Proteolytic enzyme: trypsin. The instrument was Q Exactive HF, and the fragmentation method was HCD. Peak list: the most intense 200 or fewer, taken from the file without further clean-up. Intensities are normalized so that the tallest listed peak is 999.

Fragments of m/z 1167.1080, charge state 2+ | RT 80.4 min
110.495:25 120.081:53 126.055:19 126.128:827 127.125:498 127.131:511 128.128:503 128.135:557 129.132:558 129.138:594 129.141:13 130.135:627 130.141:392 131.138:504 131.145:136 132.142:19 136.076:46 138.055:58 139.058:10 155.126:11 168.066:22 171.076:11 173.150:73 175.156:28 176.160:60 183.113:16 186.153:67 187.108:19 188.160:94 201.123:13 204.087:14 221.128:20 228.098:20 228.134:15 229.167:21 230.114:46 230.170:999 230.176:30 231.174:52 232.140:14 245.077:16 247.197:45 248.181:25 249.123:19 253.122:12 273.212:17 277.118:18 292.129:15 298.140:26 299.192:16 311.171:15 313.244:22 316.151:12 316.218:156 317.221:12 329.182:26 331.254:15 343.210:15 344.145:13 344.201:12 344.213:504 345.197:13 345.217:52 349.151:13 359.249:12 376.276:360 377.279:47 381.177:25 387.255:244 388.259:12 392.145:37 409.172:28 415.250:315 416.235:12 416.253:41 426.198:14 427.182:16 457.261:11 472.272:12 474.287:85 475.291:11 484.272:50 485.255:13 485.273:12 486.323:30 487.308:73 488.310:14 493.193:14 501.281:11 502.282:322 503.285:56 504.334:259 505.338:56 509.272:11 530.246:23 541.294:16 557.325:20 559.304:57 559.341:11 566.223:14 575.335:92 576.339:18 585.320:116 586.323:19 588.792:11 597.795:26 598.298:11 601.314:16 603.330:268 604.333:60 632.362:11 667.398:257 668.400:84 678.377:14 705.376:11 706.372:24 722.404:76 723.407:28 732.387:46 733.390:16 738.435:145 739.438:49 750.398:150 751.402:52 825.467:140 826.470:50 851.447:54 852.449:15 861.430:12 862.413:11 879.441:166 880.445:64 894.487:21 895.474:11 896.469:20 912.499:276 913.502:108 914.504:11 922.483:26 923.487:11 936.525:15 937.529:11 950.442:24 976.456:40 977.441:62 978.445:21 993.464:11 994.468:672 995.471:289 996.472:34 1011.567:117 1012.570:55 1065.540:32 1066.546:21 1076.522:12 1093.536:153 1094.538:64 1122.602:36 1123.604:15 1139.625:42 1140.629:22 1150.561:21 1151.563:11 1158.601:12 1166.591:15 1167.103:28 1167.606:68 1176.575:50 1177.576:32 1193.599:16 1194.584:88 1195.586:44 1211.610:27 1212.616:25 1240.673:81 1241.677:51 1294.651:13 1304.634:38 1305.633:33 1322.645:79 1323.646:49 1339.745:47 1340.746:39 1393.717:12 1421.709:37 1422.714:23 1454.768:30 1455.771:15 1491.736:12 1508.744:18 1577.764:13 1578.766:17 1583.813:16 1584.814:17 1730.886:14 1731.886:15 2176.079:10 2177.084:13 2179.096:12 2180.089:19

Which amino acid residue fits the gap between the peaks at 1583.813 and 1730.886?
The distance between the peaks is 147.073, which fits the residue mass of phenylalanine (F), 147.068.

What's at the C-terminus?
Residue: lysine (K).

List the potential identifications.
[TMT6plex]-NASTFEDVTQVSSAYQK[TMT6plex] - almost certain

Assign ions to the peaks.
120.081  imm F
126.128  reporter
127.125  reporter
127.131  reporter
128.128  reporter
128.135  reporter
129.132  reporter
129.138  reporter
129.141  reporter
130.135  reporter
130.141  reporter
131.138  reporter
131.145  reporter
132.142  reporter iso1
136.076  imm Y
183.113  int. VT-H2O
187.108  int. VS
201.123  int. VT
221.128  int. TF-CO
228.134  int. QV
230.114  int. TQ
230.170  whole tag
231.174  whole tag iso1
245.077  int. ED
249.123  int. TF
277.118  int. FE
292.129  int. YQ
298.140  int. DVT-H2O
311.171  int. VTQ-H2O
316.151  int. DVT
316.218  a1
317.221  a1 iso1
329.182  int. VTQ
344.145  int. EDV
344.213  b1
345.217  b1 iso1
359.249  y1-NH3
376.276  y1
377.279  y1 iso1
387.255  a2
388.259  a2 iso1
392.145  int. FED
409.172  int. SSAY
415.250  b2
416.253  b2 iso1
474.287  a3
475.291  a3 iso1
484.272  b3-H2O
485.255  b3-NH3
485.273  b3-H2O iso1
486.323  y2-H2O
487.308  y2-NH3
488.310  y2-NH3 iso1
493.193  int. TFED
502.282  b3
503.285  b3 iso1
504.334  y2
505.338  y2 iso1
575.335  a4
576.339  a4 iso1
585.320  b4-H2O
586.323  b4-H2O iso1
603.330  b4
604.333  b4 iso1
667.398  y3
668.400  y3 iso1
722.404  a5
723.407  a5 iso1
732.387  b5-H2O
733.390  b5-H2O iso1
738.435  y4
739.438  y4 iso1
750.398  b5
751.402  b5 iso1
825.467  y5
826.470  y5 iso1
851.447  a6
852.449  a6 iso1
861.430  b6-H2O
862.413  b6-NH3
879.441  b6
880.445  b6 iso1
894.487  y6-H2O
895.474  y6-NH3
912.499  y6
913.502  y6 iso1
914.504  y6 iso2
976.456  b7-H2O
977.441  b7-NH3
978.445  b7-NH3 iso1
994.468  b7
995.471  b7 iso1
996.472  b7 iso2
1011.567  y7
1012.570  y7 iso1
1065.540  a8
1066.546  a8 iso1
1093.536  b8
1094.538  b8 iso1
1122.602  y8-NH3
1123.604  y8-NH3 iso1
1139.625  y8
1140.629  y8 iso1
1158.601  precursor-NH3^2
1166.591  a9
1167.103  precursor^2
1167.606  precursor^2 iso1
1176.575  b9-H2O
1177.576  b9-H2O iso1
1194.584  b9
1195.586  b9 iso1
1240.673  y9
1241.677  y9 iso1
1294.651  a10
1304.634  b10-H2O
1305.633  b10-H2O iso1
1322.645  b10
1323.646  b10 iso1
1339.745  y10
1340.746  y10 iso1
1393.717  a11
1421.709  b11
1422.714  b11 iso1
1454.768  y11
1455.771  y11 iso1
1508.744  b12
1577.764  b13-H2O
1578.766  b13-H2O iso1
1583.813  y12
1584.814  y12 iso1
1730.886  y13
1731.886  y13 iso1

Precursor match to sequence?
Expected m/z 1167.1049; deviation +2.7 ppm.

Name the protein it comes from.
Src substrate cortactin (CTTN, Q14247), residues 320 to 336.

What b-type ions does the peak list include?
b1, b2, b3, b4, b5, b6, b7, b8, b9, b10, b11 and b12.

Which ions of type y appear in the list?
y1, y2, y3, y4, y5, y6, y7, y8, y9, y10, y11, y12 and y13.